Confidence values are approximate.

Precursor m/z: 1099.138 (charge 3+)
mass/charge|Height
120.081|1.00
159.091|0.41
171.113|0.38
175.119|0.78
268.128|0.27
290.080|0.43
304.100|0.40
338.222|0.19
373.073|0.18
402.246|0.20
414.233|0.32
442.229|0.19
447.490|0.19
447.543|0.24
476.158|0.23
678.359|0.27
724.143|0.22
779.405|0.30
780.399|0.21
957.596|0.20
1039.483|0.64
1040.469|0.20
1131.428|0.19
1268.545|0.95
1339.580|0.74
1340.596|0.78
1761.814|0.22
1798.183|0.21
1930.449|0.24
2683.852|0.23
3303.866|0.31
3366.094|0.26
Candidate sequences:
1. C(+57.02)EWTEWFDVDFPTSGVAGGDMETFENIR (highly likely, 90%)
Mods: carbamidomethylation on C1 | Formula: C146H203N35O49S2 | Calculated monoisotopic mass: 3294.3910 Da | Bond coverage: 9 of 27 | Organism: Homo sapiens | Neutral mass: 3294.392 Da | Residues the ladder does not order: C1-E2, T4-V16, G18-D20, M21-E22, F24-E25, N26-I27
Ion assignments: 120.081 immonium F, 159.091 immonium W, 171.113 VA internal, 175.119 y1, 290.080 b2, 402.246 y3, 442.229 PTSGV internal, 476.158 b3, 678.359 y5, 779.405 y6, 1039.483 y8, 1268.545 y11, 1339.580 y12

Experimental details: Sample organism: Homo sapiens. Experimental condition: material: well-differentiated pediatric bronchial epithelial cell culture secretome; time: 96 hours post-infection. Proteolysis: trypsin. These are HCD spectra acquired on Q Exactive.